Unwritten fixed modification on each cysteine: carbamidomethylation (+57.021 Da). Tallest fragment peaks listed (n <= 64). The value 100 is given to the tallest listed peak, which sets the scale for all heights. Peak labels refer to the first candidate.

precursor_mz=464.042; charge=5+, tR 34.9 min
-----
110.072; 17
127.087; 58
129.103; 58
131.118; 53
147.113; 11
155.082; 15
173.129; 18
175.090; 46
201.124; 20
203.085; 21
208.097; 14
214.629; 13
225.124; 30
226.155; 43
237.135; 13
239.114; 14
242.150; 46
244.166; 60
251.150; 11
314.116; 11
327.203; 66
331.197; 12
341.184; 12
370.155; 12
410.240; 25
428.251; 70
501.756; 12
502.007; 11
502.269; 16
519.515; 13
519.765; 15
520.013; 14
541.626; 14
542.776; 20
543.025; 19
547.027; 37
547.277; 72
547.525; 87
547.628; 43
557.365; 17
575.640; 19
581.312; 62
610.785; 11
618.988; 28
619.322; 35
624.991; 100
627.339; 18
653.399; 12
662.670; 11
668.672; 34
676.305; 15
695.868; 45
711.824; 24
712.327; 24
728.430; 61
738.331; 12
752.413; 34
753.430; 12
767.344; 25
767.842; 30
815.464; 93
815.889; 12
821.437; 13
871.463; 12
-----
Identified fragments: 147.113 y1, 244.166 y2, 331.197 y3, 428.251 y4, 214.629 y4++, 653.399 y6, 327.203 y6++, 627.339 y11++, 695.868 y12++, 752.413 y13++, 547.628 y14+++, 871.463 y15++, 581.312 y15+++, 624.991 y16+++, 668.672 y17+++, 242.150 b2, 662.670 b17+++, 129.103 y1-H2O, 226.155 y2-H2O, 410.240 y4-H2O, 225.124 b2-NH3, 370.155 int MTH, 110.072 immonium H
Interpretation: LQAMMTHLHMRPSEPKPSPK
Estimated confidence: 0.99
Formula: C100H166N30O27S3 | Theoretical neutral mass: 2315.1701 Da | Explained intensity: 44% | Bonds covered: 13 of 19 | Organism: Homo sapiens | Residues whose order the peaks leave open: L1-Q2, M10-E14, P15-K16

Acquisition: Sample species: Homo sapiens. Protein digestion was performed with trypsin. Which fragmentation method? HCD.